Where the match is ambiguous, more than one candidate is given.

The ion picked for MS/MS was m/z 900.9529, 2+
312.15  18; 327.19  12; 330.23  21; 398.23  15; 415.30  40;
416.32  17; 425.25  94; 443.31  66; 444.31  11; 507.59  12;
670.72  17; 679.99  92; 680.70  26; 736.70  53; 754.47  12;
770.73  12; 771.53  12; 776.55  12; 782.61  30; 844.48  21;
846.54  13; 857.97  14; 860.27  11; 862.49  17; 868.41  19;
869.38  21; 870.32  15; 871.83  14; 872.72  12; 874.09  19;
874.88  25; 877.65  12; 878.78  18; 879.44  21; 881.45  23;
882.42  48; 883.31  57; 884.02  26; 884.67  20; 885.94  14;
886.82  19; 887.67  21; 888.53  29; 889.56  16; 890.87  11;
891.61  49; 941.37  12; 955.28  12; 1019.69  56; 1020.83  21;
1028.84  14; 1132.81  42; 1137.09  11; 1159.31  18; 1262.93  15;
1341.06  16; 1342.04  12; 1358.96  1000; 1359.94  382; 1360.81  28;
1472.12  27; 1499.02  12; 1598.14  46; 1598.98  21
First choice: GGSGAIPEIQDSGSELVGK (0.99)
Theoretical neutral mass: 1799.8901 Da; Precursor mass error: +0.6 ppm; Bonds covered: 6 of 18; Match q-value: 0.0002; Source protein: Uncharacterized protein (SELMODRAFT_445928, D8SMD2); Location: 141-159; Observed mass: 1799.891 Da
Matched peaks:
312.15  18 = ?; 327.19  12 = ?; 330.23  21 = b5; 398.23  15 = ?; 415.30  40 = a6;
416.32  17 = ?; 425.25  94 = b6-H2O; 443.31  66 = b6; 444.31  11 = b6 M+1; 507.59  12 = ?;
670.72  17 = ?; 679.99  92 = y13^2; 680.70  26 = ?; 736.70  53 = y14^2; 754.47  12 = ?;
770.73  12 = ?; 771.53  12 = ?; 776.55  12 = ?; 782.61  30 = b9; 844.48  21 = ?;
846.54  13 = ?; 857.97  14 = ?; 860.27  11 = ?; 862.49  17 = ?; 868.41  19 = ?;
869.38  21 = ?; 870.32  15 = ?; 871.83  14 = ?; 872.72  12 = ?; 874.09  19 = ?;
874.88  25 = ?; 877.65  12 = ?; 878.78  18 = ?; 879.44  21 = ?; 881.45  23 = ?;
882.42  48 = ?; 883.31  57 = ?; 884.02  26 = ?; 884.67  20 = ?; 885.94  14 = ?;
886.82  19 = ?; 887.67  21 = ?; 888.53  29 = ?; 889.56  16 = ?; 890.87  11 = ?;
891.61  49 = y9; 941.37  12 = ?; 955.28  12 = ?; 1019.69  56 = y10; 1020.83  21 = y10 M+1;
1028.84  14 = ?; 1132.81  42 = y11; 1137.09  11 = ?; 1159.31  18 = ?; 1262.93  15 = ?;
1341.06  16 = ?; 1342.04  12 = ?; 1358.96  1000 = y13; 1359.94  382 = y13 M+1; 1360.81  28 = ?;
1472.12  27 = y14; 1499.02  12 = ?; 1598.14  46 = b17; 1598.98  21 = b17 M+1

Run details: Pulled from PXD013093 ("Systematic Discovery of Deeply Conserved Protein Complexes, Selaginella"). Sample from Selaginella moellendorffii. The sample: run type: fraction series; material: green tissue; extract: native protein extract, size exclusion chromatography; fraction: SEC fraction 12. For digestion, trypsin was used. Spectra from Orbitrap Fusion Lumos. Fragments were measured at unit resolution, so match them within 0.5 m/z.